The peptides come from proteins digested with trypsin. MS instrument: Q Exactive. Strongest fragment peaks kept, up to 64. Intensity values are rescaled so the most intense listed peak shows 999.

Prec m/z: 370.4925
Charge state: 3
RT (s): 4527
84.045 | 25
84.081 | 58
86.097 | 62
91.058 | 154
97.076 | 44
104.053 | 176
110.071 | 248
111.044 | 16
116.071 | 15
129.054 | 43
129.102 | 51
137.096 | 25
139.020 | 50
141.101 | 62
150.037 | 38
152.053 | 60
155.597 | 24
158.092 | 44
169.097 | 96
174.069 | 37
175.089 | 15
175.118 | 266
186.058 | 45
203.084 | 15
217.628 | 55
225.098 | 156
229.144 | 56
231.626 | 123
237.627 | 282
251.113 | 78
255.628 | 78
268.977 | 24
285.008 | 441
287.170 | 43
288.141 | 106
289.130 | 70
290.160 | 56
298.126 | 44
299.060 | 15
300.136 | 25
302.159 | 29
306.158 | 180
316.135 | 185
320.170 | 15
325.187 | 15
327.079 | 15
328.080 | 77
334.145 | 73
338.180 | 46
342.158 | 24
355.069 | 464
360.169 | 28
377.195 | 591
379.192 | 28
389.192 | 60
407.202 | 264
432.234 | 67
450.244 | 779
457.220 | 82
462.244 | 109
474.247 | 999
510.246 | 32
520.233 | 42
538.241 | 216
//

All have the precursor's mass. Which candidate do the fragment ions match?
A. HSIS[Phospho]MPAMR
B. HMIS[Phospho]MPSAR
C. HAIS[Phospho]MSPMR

The answer is A.

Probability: 0.99
Interpreted peaks:
86.097	immonium L/I
104.053	immonium M
110.071	immonium H
141.101	int PA-CO
158.092	y(1)-NH3
169.097	int PA
175.089	int AM-CO
175.118	y(1)
203.084	int AM
225.098	b(2)
237.627	y(4)++
289.130	y(2)-NH3
300.136	int MPA
306.158	y(2)
320.170	b(3)-H2O
338.180	b(3)
360.169	y(3)-NH3
377.195	y(3)
407.202	b(4)-H3PO4
457.220	y(4)-NH3
474.247	y(4)
538.241	b(5)-H3PO4